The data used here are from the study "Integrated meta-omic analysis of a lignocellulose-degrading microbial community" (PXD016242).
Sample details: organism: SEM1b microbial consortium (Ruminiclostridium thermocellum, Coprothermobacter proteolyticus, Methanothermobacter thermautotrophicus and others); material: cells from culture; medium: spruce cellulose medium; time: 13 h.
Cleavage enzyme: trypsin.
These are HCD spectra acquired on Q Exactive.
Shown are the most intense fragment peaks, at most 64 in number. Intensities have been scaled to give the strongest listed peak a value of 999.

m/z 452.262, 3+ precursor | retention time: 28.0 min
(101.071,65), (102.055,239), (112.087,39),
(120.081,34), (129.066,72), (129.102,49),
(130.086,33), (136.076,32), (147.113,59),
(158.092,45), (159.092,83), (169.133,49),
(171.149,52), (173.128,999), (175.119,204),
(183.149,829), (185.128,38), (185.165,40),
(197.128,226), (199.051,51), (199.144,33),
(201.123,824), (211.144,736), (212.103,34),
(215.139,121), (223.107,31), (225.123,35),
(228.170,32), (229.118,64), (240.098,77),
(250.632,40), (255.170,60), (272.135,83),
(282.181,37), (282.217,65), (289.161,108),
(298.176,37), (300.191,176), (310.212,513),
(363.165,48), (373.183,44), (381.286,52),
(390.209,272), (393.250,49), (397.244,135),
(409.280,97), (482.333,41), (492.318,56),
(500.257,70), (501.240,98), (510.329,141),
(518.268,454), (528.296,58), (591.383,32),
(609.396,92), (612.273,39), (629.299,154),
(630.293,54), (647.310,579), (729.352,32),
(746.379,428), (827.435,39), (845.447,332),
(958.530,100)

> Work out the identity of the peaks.
  175.119 y1 +R
  289.161 y2 +N
  390.209 y3 +T
  518.268 y4 +Q
  647.310 y5 +E
  746.379 y6 +V
  845.447 y7 +V
  958.530 y8 +I
  528.296 y9^2 +P
  201.123 b2 +SL
  300.191 b3 +V
  397.244 b4 +P
  510.329 b5 +I
  609.396 b6 +V
  158.092 y1-17
  272.135 y2-17
  373.183 y3-17
  500.257 y4-18
  501.240 y4-17
  250.632 y4-18^2
  629.299 y5-18
  729.352 y6-17
  827.435 y7-18
  282.181 b3-18
  492.318 b5-18
  591.383 b6-18
  173.128 a2
  482.333 a5
  169.133 int. VP-28
  171.149 int. VV-28
  183.149 int. PI-28
  197.128 int. VP
  199.144 int. VV
  211.144 int. PI
  229.118 int. VE
  310.212 int. LVP
  409.280 int. VPIV
  101.071 immonium Q
  102.055 immonium E
  112.087 immonium R-17

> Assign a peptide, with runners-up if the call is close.
SLVPIVVEQTNR (confidence 0.99)